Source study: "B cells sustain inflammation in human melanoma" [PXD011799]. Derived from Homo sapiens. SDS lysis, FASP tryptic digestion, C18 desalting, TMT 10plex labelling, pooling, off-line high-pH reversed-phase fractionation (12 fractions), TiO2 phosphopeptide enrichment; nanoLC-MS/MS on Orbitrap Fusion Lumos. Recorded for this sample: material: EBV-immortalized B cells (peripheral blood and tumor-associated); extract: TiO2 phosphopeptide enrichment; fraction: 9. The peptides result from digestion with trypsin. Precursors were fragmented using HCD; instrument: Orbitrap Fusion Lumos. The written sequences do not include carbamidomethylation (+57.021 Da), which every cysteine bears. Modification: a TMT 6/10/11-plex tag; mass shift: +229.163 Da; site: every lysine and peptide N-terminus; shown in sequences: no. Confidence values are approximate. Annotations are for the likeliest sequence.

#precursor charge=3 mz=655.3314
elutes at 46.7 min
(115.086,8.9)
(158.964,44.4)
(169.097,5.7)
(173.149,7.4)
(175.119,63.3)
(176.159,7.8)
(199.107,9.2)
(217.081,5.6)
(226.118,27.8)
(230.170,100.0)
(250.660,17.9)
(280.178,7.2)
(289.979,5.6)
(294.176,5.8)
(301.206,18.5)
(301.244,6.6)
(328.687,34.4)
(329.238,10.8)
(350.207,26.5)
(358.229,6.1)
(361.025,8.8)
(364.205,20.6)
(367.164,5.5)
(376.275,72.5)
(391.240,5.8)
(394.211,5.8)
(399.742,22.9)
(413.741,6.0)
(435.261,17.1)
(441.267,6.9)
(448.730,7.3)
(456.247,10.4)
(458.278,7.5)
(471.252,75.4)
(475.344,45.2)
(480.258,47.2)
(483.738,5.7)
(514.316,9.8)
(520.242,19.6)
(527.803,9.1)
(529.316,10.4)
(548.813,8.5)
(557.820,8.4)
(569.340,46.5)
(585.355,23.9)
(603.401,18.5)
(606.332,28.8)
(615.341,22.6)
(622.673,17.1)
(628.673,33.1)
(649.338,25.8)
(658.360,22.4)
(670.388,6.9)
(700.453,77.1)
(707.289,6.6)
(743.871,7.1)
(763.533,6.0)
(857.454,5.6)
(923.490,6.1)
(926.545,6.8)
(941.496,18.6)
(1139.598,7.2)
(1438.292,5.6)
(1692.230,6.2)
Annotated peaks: 175.12 [y1 +R], 569.34 [y5], 670.39 [y6 +T], 329.24 [b1 +V], 458.28 [b2 +E], 529.32 [b3 +A], 658.36 [b4 +E], 301.24 [a1], 622.67 [p-98^3], 230.17 [intact tag]
First choice: VEAEAGGS(ph)GARTPPLSR, 75%; alternatively VEAEAGGSGART(ph)PPLSR, 25%
From protein: TSC22 domain family protein 4 (TSC22D4, Q9Y3Q8)